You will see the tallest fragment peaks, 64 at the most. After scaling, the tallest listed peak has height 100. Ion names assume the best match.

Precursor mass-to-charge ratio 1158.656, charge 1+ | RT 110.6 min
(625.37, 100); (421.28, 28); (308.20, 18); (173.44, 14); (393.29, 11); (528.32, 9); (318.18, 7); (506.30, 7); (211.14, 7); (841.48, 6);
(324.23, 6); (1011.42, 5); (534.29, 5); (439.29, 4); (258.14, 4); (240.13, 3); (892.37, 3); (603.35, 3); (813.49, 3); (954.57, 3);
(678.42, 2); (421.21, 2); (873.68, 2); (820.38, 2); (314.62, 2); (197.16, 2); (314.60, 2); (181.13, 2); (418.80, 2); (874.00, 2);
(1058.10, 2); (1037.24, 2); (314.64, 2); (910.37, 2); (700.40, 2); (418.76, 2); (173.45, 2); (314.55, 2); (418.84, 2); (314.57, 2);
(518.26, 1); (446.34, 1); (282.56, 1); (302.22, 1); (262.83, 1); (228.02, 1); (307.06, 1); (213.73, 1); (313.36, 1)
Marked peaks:
ion	m/z
y(2)	318.18
y(4)	528.32
y(5)	625.37
b(2)	258.14
b(3)	421.21
b(4)	534.29
b(7)	841.48
b(8)	954.57
a(4)	506.30
a(7)	813.49
int(IP)	211.14
int(IPP)	308.20
int(PLI)	324.23
int(IPPL)	421.28
Likeliest peptide: KEYIPPLIW (prob. 99%)
Mods: none; Chemical formula: C59H87N11O13; Calculated monoisotopic mass: 1157.6485 Da; Explained intensity: 69%; Cleavages seen: 6 of 8; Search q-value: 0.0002; Order not fixed by the main ion series: K1-E2, P6-L7

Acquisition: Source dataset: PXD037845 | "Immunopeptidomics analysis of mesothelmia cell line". Sample origin: Homo sapiens. Proteolytic digestion was not part of the sample preparation. Mass spectrometer: Orbitrap Fusion.